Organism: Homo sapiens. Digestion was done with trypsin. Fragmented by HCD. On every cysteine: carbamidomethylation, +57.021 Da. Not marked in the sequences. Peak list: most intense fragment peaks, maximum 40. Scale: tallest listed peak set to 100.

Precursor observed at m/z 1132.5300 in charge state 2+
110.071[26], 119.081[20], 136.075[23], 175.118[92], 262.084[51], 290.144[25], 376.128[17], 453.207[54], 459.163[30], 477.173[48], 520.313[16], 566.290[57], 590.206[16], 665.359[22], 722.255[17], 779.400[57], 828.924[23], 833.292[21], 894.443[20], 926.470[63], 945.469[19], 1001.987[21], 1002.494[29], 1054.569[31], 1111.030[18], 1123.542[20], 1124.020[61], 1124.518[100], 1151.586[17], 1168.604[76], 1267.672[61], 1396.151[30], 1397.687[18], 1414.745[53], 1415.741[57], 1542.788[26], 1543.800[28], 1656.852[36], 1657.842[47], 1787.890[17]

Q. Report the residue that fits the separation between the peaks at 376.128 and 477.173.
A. They sit 101.045 apart, and that matches threonine (T) (residue mass 101.048).

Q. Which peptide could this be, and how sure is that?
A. TCNTMNQFVNKFNVLYDR, probability 0.99

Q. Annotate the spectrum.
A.
prec-NH3²⁺ isotope	1124.518
y1	175.118
y9	1168.604
y7	926.470
y10	1267.672
prec-NH3²⁺	1124.020
y6	779.400
y11 isotope	1415.741
y4	566.290
y3	453.207
y11	1414.745
b2	262.084
b4	477.173
y13 isotope	1657.842
y13	1656.852
y8	1054.569
b4-H2O	459.163
y16²⁺ isotope	1002.494
y12 isotope	1543.800
y12	1542.788
y2	290.144
y13²⁺	828.924
Imm-Y	136.075
y5	665.359
b7-NH3	833.292
y16²⁺	1001.987
y14²⁺	894.443
y14	1787.890
y9-NH3	1151.586
b3	376.128
b6	722.255
b5-H2O	590.206

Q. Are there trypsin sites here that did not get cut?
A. The sequence shows 1: after K11.

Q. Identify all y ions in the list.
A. y1, y2, y3, y4, y5, y6, y7, y8, y9, y10, y11, y12, y13, y14 and y16.